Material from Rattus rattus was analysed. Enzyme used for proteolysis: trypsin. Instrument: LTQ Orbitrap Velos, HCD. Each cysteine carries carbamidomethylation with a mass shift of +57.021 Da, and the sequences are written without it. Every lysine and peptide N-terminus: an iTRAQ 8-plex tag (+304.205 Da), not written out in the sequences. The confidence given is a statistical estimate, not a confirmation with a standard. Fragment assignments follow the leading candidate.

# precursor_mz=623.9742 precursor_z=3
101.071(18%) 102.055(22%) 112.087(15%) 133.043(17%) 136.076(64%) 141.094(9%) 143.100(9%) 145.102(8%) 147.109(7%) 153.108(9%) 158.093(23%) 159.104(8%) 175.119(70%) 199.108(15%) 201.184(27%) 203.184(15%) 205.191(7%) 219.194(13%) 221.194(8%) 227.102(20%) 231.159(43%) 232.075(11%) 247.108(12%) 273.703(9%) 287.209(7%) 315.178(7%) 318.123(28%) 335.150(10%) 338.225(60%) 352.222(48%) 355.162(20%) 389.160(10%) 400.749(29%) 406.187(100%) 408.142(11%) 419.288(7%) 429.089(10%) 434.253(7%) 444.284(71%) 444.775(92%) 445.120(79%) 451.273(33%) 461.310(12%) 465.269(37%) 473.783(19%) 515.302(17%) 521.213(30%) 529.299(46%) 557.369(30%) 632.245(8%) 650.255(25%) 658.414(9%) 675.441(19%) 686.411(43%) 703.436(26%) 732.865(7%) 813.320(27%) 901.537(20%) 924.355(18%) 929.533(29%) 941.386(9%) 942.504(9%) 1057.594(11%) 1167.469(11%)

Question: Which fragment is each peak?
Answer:
y1 175.12
y2 335.15
y3 406.19
y4 521.21
y5 650.26
y6 813.32
y7 941.39
y9 1167.47
b1 461.31
b1(2+) 231.16
b3 703.44
b3(2+) 352.22
b4(2+) 400.75
b5 929.53
b5(2+) 465.27
b6 1057.59
b6(2+) 529.30
b9(2+) 732.87
y1-17 158.09
y2-17 318.12
y3-17 389.16
y5-18 632.25
y7-17 924.36
b2-17 557.37
b3-17 686.41
a3 675.44
a5 901.54
EP-28 internal 199.11
EP internal 227.10
AC internal 232.08
PEQ internal 355.16
YED internal 408.14
imm(Q) 101.07
imm(E) 102.06
imm(R-17) 112.09
imm(C(cam)) 133.04
imm(Y) 136.08

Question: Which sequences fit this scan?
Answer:
1) RLEPEQYEDACR, probability 99%

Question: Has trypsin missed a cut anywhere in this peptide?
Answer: Missed cleavages: 1; C-terminal to R1.